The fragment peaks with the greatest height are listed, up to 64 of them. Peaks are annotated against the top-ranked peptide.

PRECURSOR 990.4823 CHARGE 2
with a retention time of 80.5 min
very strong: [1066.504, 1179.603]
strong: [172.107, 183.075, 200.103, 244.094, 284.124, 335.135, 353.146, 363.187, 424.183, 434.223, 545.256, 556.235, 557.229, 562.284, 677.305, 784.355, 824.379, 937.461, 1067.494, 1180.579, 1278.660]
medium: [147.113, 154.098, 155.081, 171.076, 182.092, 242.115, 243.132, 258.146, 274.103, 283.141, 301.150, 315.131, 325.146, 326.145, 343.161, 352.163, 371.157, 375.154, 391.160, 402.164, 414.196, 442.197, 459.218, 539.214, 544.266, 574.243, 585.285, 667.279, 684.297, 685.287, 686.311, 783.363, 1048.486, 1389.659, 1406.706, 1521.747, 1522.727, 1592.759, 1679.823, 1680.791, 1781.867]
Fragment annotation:
y1 +K 147.11
y3 +SE 363.19
y4 +A 434.22
y5 +Q 562.28
y6 +D 677.31
y7 +F 824.38
y8 +L 937.46
y9 +E 1066.50
y10 +I 1179.60
y11 +V 1278.66
y12 +Q 1406.71
y13 +D 1521.75
y14 +A 1592.76
y15 +S 1679.82
b2 +QA 200.10
b3 +T 301.15
b5 +SA 459.22
b6 +D 574.24
y2-H2O 258.15
y5-H2O 544.27
y5-NH3 545.26
y9-H2O 1048.49
b2-H2O 182.09
b2-NH3 183.08
b3-H2O 283.14
b3-NH3 284.12
b4-NH3 371.16
b5-NH3 442.20
b6-H2O 556.24
b6-NH3 557.23
b7-H2O 684.30
b7-NH3 685.29
b8-H2O 783.36
b8-NH3 784.36
a2 172.11
int(IE) 243.13
int(DQ) 244.09
int(SAD) 274.10
int(ADQ) 315.13
int(DQV) 343.16
int(TSAD) 375.15
int(FDQ) 391.16
int(SADQ) 402.16
int(ADQV) 414.20
Top candidate: QATSADQVIELFDQASEK (high)
Molecular formula: C84H134N22O33; Theoretical neutral mass: 1978.9484 Da; Share of listed intensity explained: 75%; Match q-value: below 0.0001; Source protein: PTS system, fructose specific IIABC components (SP_0877, A0A0H2UPH7); Location: 135-152; Order taken from the database: Q1-A2, S16-E17

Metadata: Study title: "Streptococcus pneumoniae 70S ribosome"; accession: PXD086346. Taxonomy: Streptococcus pneumoniae TIGR4. The digestion used trypsin. The data come from Q Exactive HF.